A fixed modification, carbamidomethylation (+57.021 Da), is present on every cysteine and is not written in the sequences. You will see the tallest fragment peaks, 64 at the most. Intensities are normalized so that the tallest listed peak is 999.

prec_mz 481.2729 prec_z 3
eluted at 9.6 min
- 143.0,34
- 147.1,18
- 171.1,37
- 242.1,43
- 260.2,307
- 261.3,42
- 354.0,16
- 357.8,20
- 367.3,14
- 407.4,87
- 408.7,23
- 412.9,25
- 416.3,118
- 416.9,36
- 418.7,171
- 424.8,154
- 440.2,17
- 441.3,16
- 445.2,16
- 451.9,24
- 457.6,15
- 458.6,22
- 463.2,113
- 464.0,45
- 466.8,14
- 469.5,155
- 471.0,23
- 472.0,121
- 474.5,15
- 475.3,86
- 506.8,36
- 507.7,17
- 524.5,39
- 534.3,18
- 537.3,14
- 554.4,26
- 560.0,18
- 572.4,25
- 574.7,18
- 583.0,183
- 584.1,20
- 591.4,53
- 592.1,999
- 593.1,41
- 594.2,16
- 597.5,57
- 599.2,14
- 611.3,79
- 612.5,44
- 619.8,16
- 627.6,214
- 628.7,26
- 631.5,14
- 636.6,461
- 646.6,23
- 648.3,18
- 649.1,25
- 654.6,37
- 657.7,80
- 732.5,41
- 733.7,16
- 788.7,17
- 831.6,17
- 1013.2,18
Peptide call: AVSHTDVTKKDLK (99%)
Mods: none
Formula: C62H108N18O21
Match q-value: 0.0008
From protein: Lysine-specific demethylase 3A (Kdm3a, Q6PCM1)
Position in protein: 50-62
Order not fixed by the main ion series: A1-V2, S3-H4, T5-D6, T8-D11, L12-K13
Assigned peaks:
ion	m/z
y2	260.2
y6	732.5
y7 2+	416.3
y9 2+	524.5
y11 2+	636.6
y11 3+	424.8
b2	171.1
b6	611.3
b11 2+	592.1
y7-H2O 2+	407.4
y11-H2O 2+	627.6
y11-H2O 3+	418.7
b11-H2O 2+	583.0
a2	143.0
parent-H2O 3+	475.3
y6 iso1	733.7

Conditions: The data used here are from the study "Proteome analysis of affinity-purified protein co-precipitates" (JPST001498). Organism of origin: Mus musculus. The sample: strain: 3T3-L1; material: pre-adipocyte cells; treatment: bait: FLAG-tagged human JMJD1A; extract: tandem affinity purification (anti-FLAG then anti-JMJD1A). Cleavage enzyme: trypsin. Spectrometer: LTQ Orbitrap Elite. Fragment m/z values are accurate only to about 0.5.